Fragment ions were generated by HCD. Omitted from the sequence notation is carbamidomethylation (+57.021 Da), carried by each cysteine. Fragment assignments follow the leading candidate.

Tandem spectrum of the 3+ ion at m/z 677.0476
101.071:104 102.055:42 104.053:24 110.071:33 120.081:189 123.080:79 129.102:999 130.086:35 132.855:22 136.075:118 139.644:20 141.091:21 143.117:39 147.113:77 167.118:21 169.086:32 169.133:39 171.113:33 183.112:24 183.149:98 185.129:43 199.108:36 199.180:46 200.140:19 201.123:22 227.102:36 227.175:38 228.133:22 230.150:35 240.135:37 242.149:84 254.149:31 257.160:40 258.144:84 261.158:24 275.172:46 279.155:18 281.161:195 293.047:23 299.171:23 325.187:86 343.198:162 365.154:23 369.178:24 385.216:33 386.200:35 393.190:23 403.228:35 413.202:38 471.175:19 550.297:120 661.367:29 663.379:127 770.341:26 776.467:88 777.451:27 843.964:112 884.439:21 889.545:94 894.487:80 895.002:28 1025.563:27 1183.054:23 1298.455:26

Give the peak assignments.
{"y1": 147.11, "y2": 275.17, "y3": 403.23, "y4": 550.30, "y5": 663.38, "y6": 776.47, "y7": 889.55, "y14++": 843.96, "y15++": 894.49, "b2": 242.15, "b3": 343.20, "b8": 884.44, "y1-H2O": 129.10, "y1-NH3": 130.09, "y2-H2O": 257.16, "y2-NH3": 258.14, "y3-H2O": 385.22, "y3-NH3": 386.20, "b3-H2O": 325.19, "internal-PLSD": 413.20, "Q immonium": 101.07, "E immonium": 102.06, "F immonium": 120.08}

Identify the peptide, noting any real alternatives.
1) (ac)-AKTPLSDEKQLLLFQQK, high

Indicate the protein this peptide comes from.
Dynein regulatory complex subunit 2 (CCDC65, Q8IXS2), residues 8 to 24.

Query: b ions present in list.
b2, b3 and b8.

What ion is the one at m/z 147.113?
The ion at m/z 147.113 is y1, corresponding to the last residue (K), charge 1+.